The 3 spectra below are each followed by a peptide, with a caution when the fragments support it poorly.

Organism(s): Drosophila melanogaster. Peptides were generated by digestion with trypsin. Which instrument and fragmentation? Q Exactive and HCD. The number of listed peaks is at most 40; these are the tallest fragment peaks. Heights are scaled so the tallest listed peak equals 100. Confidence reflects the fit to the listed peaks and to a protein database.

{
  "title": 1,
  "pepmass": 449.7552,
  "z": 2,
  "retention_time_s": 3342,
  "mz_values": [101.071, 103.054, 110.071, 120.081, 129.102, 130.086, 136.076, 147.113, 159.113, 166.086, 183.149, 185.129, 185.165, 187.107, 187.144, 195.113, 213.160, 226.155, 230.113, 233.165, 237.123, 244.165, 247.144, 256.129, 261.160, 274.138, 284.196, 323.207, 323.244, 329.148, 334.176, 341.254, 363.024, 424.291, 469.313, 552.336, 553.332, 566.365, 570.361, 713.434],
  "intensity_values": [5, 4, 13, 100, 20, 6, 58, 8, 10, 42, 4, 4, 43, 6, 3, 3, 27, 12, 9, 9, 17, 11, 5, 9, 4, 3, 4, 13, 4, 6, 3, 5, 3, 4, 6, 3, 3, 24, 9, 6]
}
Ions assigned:
166.086,y(1)
329.148,y(2)
341.254,b(3)
570.361,b(5)
323.244,b(3)-H2O
424.291,b(4)-H2O
553.332,b(5)-NH3
185.165,internal-LV-CO
213.160,internal-LV
230.113,internal-TQ
101.071,imm Q
120.081,imm F
136.076,imm Y
Peptide matches:
- KLVTQYF: 0.80

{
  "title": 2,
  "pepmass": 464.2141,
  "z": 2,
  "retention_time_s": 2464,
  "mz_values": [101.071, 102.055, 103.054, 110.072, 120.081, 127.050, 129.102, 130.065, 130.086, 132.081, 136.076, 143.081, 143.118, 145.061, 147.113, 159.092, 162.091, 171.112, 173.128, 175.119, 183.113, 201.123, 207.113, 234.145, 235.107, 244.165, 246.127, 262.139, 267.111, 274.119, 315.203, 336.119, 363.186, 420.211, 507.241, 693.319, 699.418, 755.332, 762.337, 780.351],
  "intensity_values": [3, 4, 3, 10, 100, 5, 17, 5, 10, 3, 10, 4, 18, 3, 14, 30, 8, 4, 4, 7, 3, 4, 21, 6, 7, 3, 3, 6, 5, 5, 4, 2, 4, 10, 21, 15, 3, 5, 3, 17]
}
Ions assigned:
147.113,y(1)
262.139,y(2)
363.186,y(3)
420.211,y(4)
507.241,y(5)
693.319,y(6)
780.351,y(7)
235.107,b(2)
129.102,y(1)-H2O
130.086,y(1)-NH3
762.337,y(7)-H2O
207.113,a(2)
127.050,internal-SG-H2O
145.061,internal-SG
274.119,internal-SW
120.081,imm F
159.092,imm W
Peptide matches:
- FSWSGTDK: 0.99

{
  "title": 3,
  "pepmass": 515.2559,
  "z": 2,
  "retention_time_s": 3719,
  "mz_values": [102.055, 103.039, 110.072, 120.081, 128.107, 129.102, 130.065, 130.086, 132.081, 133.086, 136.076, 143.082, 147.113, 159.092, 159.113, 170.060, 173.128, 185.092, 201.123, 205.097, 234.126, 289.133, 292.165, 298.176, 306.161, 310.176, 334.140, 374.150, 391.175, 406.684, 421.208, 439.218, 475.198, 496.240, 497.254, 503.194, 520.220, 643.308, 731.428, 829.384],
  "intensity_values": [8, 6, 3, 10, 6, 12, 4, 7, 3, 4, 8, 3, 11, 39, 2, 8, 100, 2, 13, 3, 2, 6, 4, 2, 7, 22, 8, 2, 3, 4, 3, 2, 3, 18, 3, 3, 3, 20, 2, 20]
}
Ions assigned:
147.113,y(1)
310.176,y(2)
439.218,y(3)
496.240,y(4)
643.308,y(5)
829.384,y(6)
201.123,b(2)
129.102,y(1)-H2O
130.086,y(1)-NH3
292.165,y(2)-H2O
421.208,y(3)-H2O
406.684,y(6)-NH3²⁺
173.128,a(2)
205.097,internal-FG
334.140,internal-FGE
391.175,internal-WFG
520.220,internal-WFGE
102.055,imm E
120.081,imm F
136.076,imm Y
159.092,imm W
Peptide matches:
- SIWFGEYK: 0.99